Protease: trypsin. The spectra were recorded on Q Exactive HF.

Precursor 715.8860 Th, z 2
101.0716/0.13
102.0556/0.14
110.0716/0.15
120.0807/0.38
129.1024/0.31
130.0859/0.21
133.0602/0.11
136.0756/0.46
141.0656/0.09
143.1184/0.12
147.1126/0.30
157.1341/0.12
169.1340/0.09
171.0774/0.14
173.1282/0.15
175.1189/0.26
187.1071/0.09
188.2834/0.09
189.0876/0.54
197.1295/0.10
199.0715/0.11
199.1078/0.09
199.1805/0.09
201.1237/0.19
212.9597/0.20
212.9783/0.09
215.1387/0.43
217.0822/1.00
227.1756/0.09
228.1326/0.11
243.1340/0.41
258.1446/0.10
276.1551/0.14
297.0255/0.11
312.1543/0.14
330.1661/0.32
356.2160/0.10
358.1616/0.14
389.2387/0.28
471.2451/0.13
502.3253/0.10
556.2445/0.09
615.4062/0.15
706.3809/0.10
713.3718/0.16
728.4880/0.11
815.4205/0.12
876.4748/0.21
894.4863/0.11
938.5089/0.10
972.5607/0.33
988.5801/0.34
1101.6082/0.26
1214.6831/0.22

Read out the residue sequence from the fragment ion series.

The precursor, m/z 715.8860 with charge state 2+, has neutral mass 1429.757 Da.

The y ions, taken from the C-terminus, build up from water plus a proton (19.018):
y1 147.1126: +128.0948 = K
y2 276.1551: +129.0425 = E
y3 389.2387: +113.0836 = L/I
y4 502.3253: +113.0866 = L/I
y5 615.4062: +113.0809 = L/I
y6 728.4880: +113.0818 = L/I
y8 972.5607: +244.0727 = a gap that fits D + E, or M(+15.99) + P (order open)
y9 1101.6082: +129.0475 = E
y10 1214.6831: +113.0749 = L/I
From the last y ion to the whole peptide (MH+): 216.08 = a gap that fits D + T, or E + S (order open)

b series from the N-terminal end, starting value H+ (1.007):
b2 217.0822: +216.0749 = a gap that fits D + T, or E + S (order open)
b3 330.1661: +113.0839 = L/I

These singly charged ions give only part of the sequence: <216.0749>LE<244.0727>LLLLEK. L is written for L/I.

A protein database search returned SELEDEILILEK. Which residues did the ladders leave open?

Gap 216.0749 -> SE (216.075)
Gap 244.0727 -> DE (244.070)
Its calculated mass is 1429.755 Da, and the precursor gives 1429.757.

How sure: confident
Fragment annotation: 147.1126 -> y1, 276.1551 -> y2, 389.2387 -> y3, 502.3253 -> y4, 615.4062 -> y5, 728.4880 -> y6, 972.5607 -> y8, 1101.6082 -> y9, 1214.6831 -> y10, 217.0822 -> b2, 330.1661 -> b3, 129.1024 -> y1-H2O, 130.0859 -> y1-NH3, 258.1446 -> y2-H2O, 199.0715 -> b2-H2O, 312.1543 -> b3-H2O, 189.0876 -> a2, 199.1805 -> internal IL-CO, 215.1387 -> internal EL-CO, 227.1756 -> internal IL, 243.1340 -> internal EL, 356.2160 -> internal EIL, 358.1616 -> internal LED, 471.2451 -> internal DEIL, 102.0556 -> E immonium